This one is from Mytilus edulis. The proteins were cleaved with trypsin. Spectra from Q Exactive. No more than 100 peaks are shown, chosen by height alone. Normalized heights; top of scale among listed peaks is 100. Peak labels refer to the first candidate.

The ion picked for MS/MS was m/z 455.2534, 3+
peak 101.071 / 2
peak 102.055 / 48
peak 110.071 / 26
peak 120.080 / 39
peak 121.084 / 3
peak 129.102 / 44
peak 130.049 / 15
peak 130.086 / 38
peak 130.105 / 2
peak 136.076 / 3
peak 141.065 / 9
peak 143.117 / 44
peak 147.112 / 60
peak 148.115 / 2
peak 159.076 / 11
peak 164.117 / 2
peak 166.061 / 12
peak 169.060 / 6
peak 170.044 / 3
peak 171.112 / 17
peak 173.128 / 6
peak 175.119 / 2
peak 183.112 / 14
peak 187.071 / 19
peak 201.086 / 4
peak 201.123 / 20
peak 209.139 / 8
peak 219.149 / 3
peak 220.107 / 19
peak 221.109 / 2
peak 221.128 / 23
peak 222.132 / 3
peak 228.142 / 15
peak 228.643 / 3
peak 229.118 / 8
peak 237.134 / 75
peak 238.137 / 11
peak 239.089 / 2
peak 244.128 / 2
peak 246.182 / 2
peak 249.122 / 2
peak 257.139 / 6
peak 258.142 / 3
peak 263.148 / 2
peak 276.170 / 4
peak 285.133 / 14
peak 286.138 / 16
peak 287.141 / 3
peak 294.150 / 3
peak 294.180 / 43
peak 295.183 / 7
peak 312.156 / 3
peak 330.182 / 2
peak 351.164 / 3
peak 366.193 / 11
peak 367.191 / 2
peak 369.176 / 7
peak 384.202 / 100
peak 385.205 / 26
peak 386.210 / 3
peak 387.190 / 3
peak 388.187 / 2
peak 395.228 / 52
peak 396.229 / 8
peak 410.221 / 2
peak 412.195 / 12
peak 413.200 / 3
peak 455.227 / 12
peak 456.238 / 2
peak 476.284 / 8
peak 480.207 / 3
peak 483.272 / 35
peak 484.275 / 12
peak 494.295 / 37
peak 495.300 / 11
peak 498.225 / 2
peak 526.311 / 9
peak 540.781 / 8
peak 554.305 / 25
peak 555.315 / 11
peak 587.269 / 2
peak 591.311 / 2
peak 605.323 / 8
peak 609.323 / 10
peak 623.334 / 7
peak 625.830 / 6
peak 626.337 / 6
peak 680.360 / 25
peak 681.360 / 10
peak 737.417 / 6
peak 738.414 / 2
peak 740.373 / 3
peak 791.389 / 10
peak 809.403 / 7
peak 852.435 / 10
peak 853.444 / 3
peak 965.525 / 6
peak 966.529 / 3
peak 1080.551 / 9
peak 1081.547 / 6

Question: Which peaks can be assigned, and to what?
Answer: 147.112 y1 | 246.182 y2 | 494.295 y4 | 609.323 y5 | 737.417 y6 | 852.435 y7 | 965.525 y8 | 483.272 y8++ | 1080.551 y9 | 540.781 y9++ | 625.830 y11++ | 171.112 b2 | 129.102 y1-H2O | 130.086 y1-NH3 | 476.284 y4-H2O | 591.311 y5-H2O | 143.117 a2 | 286.138 int GID | 120.080 Imm-F | 121.084 Imm-F M+1 | 130.105 y1-H2O M+1 | 148.115 y1 M+1 | 287.141 int GID M+1 | 495.300 y4 M+1 | 626.337 y11++ M+1 | 738.414 y6 M+1 | 853.444 y7 M+1 | 966.529 y8 M+1 | 1081.547 y9 M+1

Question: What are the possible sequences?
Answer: LGIDLDKDFTVK
Confidence: almost certain

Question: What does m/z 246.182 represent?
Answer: m/z 246.182 is due to y2, that is, the last 2 residues (VK), charge 1+.